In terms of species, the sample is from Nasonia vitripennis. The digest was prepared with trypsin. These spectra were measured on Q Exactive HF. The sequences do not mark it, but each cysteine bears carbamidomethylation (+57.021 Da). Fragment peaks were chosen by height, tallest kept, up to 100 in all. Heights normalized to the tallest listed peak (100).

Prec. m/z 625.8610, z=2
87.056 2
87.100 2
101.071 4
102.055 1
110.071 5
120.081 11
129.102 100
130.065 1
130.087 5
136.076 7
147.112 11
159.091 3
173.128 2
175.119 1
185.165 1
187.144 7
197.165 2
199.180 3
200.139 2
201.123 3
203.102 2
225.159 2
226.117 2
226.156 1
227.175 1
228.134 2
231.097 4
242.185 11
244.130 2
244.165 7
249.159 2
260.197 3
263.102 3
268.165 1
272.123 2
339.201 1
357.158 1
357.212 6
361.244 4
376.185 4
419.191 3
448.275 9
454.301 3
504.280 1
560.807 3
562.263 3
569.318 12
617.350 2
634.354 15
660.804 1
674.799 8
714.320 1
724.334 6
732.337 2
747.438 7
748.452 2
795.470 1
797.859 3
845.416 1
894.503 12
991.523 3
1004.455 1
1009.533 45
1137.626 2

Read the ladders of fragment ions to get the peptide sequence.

The 2+ precursor at m/z 625.8610 corresponds to a neutral mass of 1249.707 Da.

y ions read from the C-terminal end; the starting point is water plus a proton (19.018):
y1 147.112: +128.094 = K
y2 260.197: +113.085 = L/I
y3 361.244: +101.047 = T
y4 448.275: +87.031 = S
y5 634.354: +186.079 = W
y6 747.438: +113.084 = L/I
y7 894.503: +147.065 = F
y8 1009.533: +115.030 = D
y9 1137.626: +128.093 = K
How far from the last y ion to MH+? 113.09 = L/I

b-ion series, N-terminus onward, starting at 1.007 (a proton):
b2 242.185: +241.178 = a gap, perhaps K + L/I
b3 357.212: +115.027 = D
b4 504.280: +147.068 = F
b? 991.523: +487.243 = unidentified residues
MH+ - H2O - last b ion: 241.18 = a gap, perhaps K + L/I

matched_peptide = LKDFIWSTLK; calculated_mass = 1249.707 Da. The masses do not tell L from I, so that choice is not read from the ladders.

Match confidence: 99%
Fragment assignments: 120.081 immonium F; 129.102 y1-18; 130.087 y1-17; 147.112 y1; 159.091 immonium W; 225.159 b2-17; 242.185 b2; 244.130 int. KD; 260.197 y2; 263.102 int. DF; 339.201 b3-18; 357.212 b3; 361.244 y3; 376.185 int. DFI; 448.275 y4; 504.280 b4; 560.807 y9-17(2+); 562.263 int. DFIW; 569.318 y9(2+); 617.350 precursor-17(2+); 634.354 y5; 747.438 y6; 894.503 y7; 991.523 b8; 1009.533 y8; 1137.626 y9